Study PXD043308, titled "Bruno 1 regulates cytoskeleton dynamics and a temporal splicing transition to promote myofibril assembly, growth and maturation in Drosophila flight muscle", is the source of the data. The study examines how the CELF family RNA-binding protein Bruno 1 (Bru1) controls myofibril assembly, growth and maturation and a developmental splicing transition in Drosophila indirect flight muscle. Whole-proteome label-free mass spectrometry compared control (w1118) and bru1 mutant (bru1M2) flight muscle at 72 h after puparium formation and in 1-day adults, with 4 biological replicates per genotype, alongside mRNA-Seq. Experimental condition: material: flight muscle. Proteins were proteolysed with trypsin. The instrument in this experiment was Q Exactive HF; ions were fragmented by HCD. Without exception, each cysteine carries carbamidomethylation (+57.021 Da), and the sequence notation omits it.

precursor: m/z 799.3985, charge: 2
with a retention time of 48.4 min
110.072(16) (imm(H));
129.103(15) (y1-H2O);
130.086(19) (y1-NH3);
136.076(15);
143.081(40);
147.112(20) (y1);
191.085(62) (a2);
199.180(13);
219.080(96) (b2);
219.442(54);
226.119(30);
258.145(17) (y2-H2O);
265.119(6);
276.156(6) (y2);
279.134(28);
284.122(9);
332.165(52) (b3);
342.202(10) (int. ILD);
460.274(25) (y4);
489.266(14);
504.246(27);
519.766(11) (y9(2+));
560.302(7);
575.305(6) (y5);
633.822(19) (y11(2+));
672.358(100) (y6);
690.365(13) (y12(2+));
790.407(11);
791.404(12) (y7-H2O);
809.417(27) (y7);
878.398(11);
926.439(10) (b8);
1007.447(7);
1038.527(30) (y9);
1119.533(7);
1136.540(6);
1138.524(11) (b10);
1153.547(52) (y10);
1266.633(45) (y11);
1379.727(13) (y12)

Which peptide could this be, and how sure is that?
SMILDTQHPDALEK
Chance of being right: 99%

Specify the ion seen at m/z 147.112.
m/z 147.112, ion y1, the last residue (K), charge 1+.

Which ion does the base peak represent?
The peak at m/z 672.358 is assigned to y6, which represents the last 6 residues (PDALEK), charge 1+.